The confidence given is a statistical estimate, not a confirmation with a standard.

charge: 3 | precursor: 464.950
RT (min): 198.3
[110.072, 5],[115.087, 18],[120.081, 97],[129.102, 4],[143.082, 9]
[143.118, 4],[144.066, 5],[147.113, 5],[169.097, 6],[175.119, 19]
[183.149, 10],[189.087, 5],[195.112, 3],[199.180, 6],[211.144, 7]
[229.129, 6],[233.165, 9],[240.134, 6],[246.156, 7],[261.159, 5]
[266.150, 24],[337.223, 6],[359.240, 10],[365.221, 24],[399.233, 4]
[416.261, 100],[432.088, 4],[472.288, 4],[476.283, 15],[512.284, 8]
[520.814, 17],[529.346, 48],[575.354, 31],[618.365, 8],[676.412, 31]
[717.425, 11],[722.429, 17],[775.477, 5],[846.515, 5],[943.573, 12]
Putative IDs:
1. AAPLPPAVFLGLAR - confident
Mods: none
Chemical formula: C67H109N17O15
Bond coverage: 12 of 13
Protein match: Farnesyl pyrophosphate synthase (FDPS, P14324)
Location: 399-412
Species: Homo sapiens
Observed mass: 1391.828 Da
Residues whose order the peaks leave open: none
Peak identities: {"y(1)": 175.119, "y(2)": 246.156, "y(3)": 359.240, "y(4)": 416.261, "y(5)": 529.346, "y(6)": 676.412, "y(7)": 775.477, "y(8)": 846.515, "y(9)": 943.573, "y(9)^2": 472.288, "y(10)^2": 520.814, "b(2)": 143.082, "b(3)": 240.134, "b(7)": 618.365, "b(8)": 717.425, "y(2)-NH3": 229.129, "y(4)-NH3": 399.233, "a(2)": 115.087, "int AP": 169.097, "int PL-CO": 183.149, "int PP": 195.112, "int PL": 211.144, "int FL-CO": 233.165, "int FL": 261.159, "int PPA": 266.150, "int PLPPA": 476.283, "int PPAVF": 512.284, "int PLPPAV": 575.354, "imm F": 120.081}

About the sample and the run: The material is from Homo sapiens. Frag. method: HCD.